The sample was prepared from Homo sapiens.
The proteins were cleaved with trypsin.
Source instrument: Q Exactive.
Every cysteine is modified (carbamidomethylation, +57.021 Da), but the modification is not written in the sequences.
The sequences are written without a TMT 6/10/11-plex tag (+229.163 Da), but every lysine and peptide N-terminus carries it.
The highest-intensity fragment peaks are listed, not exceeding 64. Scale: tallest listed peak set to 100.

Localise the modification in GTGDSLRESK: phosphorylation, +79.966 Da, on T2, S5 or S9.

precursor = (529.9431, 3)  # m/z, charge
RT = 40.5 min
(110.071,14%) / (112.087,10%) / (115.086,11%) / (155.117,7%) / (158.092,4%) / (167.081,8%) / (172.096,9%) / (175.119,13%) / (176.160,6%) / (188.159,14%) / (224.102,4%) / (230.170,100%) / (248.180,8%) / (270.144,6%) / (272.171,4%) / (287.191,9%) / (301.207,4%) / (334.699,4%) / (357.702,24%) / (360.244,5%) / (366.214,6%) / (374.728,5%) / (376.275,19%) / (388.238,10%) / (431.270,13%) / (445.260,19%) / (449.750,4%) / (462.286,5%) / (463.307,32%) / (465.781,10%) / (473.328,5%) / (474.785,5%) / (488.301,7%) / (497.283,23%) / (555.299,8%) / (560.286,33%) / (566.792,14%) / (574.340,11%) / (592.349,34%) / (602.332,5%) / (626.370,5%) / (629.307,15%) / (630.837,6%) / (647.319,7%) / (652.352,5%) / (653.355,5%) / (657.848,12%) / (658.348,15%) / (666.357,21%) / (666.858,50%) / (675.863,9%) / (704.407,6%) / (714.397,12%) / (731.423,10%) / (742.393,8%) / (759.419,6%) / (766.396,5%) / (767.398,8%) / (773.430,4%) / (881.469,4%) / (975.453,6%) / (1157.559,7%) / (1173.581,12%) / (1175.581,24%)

The modification is located at S5, i.e. GTGDS[Phospho]LRESK. It is S5, and not T2, that fits b2 at 388.238, b3 at 445.260 and b4 at 560.286. Checked against y5^2 at 431.270, y2 at 463.307 and y3 at 592.349: S5 fits, no fit for S9.

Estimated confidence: high
Peak labels:
immonium R-17: 112.087
intact tag: 230.170
b1: 287.191
a2: 360.244
y4-17^2: 366.214
y4^2: 374.728
y1: 376.275
b2: 388.238
y5^2: 431.270
b3: 445.260
b7-98^2: 449.750
y2: 463.307
y6-98^2: 465.781
precursor-98^3: 497.283
b4: 560.286
y3-18: 574.340
y3: 592.349
y9-98^2: 602.332
b5-98: 629.307
y4-17: 731.423
b6-98: 742.393